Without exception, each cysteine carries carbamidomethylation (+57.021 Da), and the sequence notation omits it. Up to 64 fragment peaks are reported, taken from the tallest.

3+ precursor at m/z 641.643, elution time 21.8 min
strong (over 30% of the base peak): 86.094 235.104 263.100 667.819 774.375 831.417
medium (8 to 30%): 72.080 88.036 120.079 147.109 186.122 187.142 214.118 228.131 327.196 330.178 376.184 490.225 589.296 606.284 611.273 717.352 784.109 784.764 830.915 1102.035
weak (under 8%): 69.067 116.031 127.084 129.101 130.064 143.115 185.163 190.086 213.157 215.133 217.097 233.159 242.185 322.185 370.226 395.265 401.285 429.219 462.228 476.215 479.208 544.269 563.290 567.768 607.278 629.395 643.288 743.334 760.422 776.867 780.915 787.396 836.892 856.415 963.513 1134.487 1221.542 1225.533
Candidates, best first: {"DFINVLSYDLHGSWEK": "almost certain"}
Molecular formula: C89H127N21O27; Matched intensity: 73%; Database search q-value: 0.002; Measured neutral mass: 1921.907 Da; Residues the ladder does not order: D1-F2, Y8-D9, G12-S13, W14-E15
Assigned peaks:
y1 +K	147.109
y3 +WE	462.228
y5 +GS	606.284
y6 +H	743.334
y7 +L	856.415
y9 2+ +YD	567.768
y10 +S	1221.542
y10 2+	611.273
y11 2+ +L	667.819
y12 2+ +V	717.352
y13 2+ +N	774.375
y14 2+ +I	830.915
b2 +DF	263.100
b3 +I	376.184
b4 +N	490.225
b5 +V	589.296
y1-H2O	129.101
a2	235.104
int(VL-CO)	185.163
int(NV-CO)	186.122
int(VL)	213.157
int(NV)	214.118
int(IN)	228.131
int(LSYD)	479.208
Imm-V	72.080
Imm-L/I	86.094
Imm-F	120.079
y14 2+ iso1	831.417

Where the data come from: The sample under study is from Sus scrofa domesticus. Conditions of this sample: strain: Large White x Landrace crossbred sows; time: day 6 after onset of estrus or insemination; method: Agilent 6550 Q-TOF, reversed-phase C18, positive ESI, auto MS/MS. Peptides were generated by digestion with trypsin. Fragmentation = CID.